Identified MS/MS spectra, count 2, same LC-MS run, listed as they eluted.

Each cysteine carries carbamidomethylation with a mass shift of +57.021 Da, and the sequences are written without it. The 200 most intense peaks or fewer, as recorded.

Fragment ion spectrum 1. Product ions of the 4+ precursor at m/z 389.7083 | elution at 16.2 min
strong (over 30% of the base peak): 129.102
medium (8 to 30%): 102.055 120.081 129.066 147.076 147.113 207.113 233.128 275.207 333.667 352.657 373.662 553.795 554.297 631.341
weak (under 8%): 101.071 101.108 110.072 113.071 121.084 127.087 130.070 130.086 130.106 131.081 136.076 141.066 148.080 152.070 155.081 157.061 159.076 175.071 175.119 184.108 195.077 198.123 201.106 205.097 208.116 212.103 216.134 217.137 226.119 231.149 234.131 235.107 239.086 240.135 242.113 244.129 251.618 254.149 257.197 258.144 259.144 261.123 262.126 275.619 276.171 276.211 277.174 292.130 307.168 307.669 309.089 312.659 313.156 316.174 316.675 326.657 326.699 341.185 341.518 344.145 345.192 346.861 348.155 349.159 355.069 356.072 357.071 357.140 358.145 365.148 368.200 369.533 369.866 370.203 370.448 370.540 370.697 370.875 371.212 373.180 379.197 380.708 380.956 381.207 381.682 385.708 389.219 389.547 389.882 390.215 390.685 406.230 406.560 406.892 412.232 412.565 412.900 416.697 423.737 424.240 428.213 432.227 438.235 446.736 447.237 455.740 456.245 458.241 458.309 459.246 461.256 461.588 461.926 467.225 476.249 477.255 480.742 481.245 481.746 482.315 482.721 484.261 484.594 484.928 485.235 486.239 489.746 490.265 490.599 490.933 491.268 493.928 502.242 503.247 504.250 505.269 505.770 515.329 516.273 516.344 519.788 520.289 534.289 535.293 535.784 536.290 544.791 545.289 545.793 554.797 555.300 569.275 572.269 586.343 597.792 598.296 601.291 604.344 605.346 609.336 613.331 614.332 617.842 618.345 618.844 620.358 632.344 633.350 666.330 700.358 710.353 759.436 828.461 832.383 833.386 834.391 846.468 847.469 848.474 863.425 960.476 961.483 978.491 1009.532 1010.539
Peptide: SSFKPYSKPGSDKK
Confidence: 99%
Labelled peaks: immonium K (101.108), immonium F (120.081), immonium F 13C (121.084), y1-H2O (129.102), y1-NH3 (130.086), y1-H2O 13C (130.106), immonium Y (136.076), a2 (147.076), y1 (147.113), a2 13C (148.080), b2-H2O (157.061), b2 (175.071), internal PGS (242.113), y2-H2O (257.197), y2 (275.207), y2 13C (276.211), y6-H2O²⁺ (307.168), y6-H2O²⁺ 13C (307.669), y6²⁺ (316.174), y6²⁺ 13C (316.675), internal PYS (348.155), internal PYS 13C (349.159), internal PGSD (357.140), internal PGSD 13C (358.145), y10³⁺ (369.533), y10³⁺ 13C (369.866), y10³⁺ 13C2 (370.203), internal YSK (379.197), internal KPY (389.219), y11³⁺ (412.232), y11³⁺ 13C (412.565), y11³⁺ 13C2 (412.900), y8²⁺ (423.737), y8²⁺ 13C (424.240), b4-H2O (432.227), y12³⁺ (461.256), y12³⁺ 13C (461.588), y12³⁺ 13C2 (461.926), internal KPYS (476.249), internal KPYS 13C (477.255), internal PGSDK (485.235), internal PGSDK 13C (486.239), y13³⁺ (490.265), y13³⁺ 13C (490.599), y13³⁺ 13C2 (490.933), y13³⁺ 13C3 (491.268), y9²⁺ (505.269), y9²⁺ 13C (505.770), y5-H2O (516.273), y5 (534.289), y5 13C (535.293), internal FKPY (536.290), y10-H2O²⁺ (544.791), y10-H2O²⁺ 13C (545.289), y10-H2O²⁺ 13C2 (545.793), y10²⁺ (553.795), y10²⁺ 13C (554.297), y10²⁺ 13C2 (554.797), y10²⁺ 13C3 (555.300), y6-H2O (613.331), y6-H2O 13C (614.332), y11²⁺ (617.842), y11²⁺ 13C (618.345), y11²⁺ 13C2 (618.844), y6 (631.341), y6 13C (632.344), y6 13C2 (633.350), b6 (710.353), y7 (759.436), y8-H2O (828.461), y8 (846.468), y8 13C (847.469), y8 13C2 (848.474), y9 (1009.532), y9 13C (1010.539)

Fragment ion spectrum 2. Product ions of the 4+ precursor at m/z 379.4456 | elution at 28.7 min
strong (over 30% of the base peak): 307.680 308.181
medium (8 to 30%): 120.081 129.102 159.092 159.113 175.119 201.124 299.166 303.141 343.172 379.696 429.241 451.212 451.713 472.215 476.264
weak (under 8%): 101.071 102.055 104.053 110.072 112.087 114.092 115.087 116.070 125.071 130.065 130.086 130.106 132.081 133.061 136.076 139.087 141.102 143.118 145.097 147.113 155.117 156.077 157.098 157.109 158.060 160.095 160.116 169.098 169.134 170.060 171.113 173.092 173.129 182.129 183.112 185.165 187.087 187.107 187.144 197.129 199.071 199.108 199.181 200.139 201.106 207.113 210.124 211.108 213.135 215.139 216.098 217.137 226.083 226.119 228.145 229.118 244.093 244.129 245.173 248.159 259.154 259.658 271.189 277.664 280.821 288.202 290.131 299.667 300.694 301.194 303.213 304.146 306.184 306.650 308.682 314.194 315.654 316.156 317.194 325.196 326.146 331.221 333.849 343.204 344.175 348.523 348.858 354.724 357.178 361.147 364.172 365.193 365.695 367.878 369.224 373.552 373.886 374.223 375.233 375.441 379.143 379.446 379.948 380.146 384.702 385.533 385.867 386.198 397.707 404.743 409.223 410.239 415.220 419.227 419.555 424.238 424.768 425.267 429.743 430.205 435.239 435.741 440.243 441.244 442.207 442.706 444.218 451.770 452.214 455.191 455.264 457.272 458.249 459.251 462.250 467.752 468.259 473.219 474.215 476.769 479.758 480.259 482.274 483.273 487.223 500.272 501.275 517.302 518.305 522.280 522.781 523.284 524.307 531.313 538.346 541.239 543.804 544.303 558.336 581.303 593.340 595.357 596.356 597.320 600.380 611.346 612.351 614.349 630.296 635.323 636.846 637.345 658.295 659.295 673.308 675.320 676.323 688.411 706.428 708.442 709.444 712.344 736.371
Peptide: RADEWKDPWRR
Confidence: 99%
Labelled peaks: immonium E (102.055), immonium R-NH3 (112.087), y1-H2O (157.109), immonium W (159.092), immonium W 13C (160.095), y1 (175.119), b2 (228.145), internal KD (244.129), y3²⁺ (259.154), y4-NH3²⁺ (299.166), y4-NH3²⁺ 13C (299.667), y4²⁺ (307.680), y4²⁺ 13C (308.181), y4²⁺ 13C2 (308.682), y2-NH3 (314.194), b3-NH3 (326.146), y2 (331.221), b3 (343.172), b3 13C (344.175), y7³⁺ (348.523), y7³⁺ 13C (348.858), y5²⁺ (365.193), y5²⁺ 13C (365.695), parent⁴⁺ (379.446), parent⁴⁺ 13C (379.696), parent⁴⁺ 13C2 (379.948), y6²⁺ (429.241), y6²⁺ 13C (429.743), internal WKD (430.205), internal PWR (440.243), internal PWR 13C (441.244), b7-H2O²⁺ (442.207), b7-H2O²⁺ 13C (442.706), a4 (444.218), b7²⁺ (451.212), b7²⁺ 13C (451.713), b7²⁺ 13C2 (452.214), b4-NH3 (455.191), b4 (472.215), b4 13C (473.219), y3-NH3 (500.272), y3-NH3 13C (501.275), y3 (517.302), y3 13C (518.305), y7²⁺ (522.280), y7²⁺ 13C (522.781), y7²⁺ 13C2 (523.284), y4-NH3 (597.320), y4 (614.349), a5 (630.296), b5 (658.295), b5 13C (659.295)

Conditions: Origin (species): Homo sapiens. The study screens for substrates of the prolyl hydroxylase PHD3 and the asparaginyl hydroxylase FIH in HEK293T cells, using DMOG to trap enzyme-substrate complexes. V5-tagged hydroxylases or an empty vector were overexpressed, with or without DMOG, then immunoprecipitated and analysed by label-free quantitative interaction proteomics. Sample details: strain: HEK293T; medium: DMEM with 10% fetal calf serum and 2 mM glutamine; method: Q Exactive, HCD, label-free. Digest: trypsin. Fragmentation | HCD.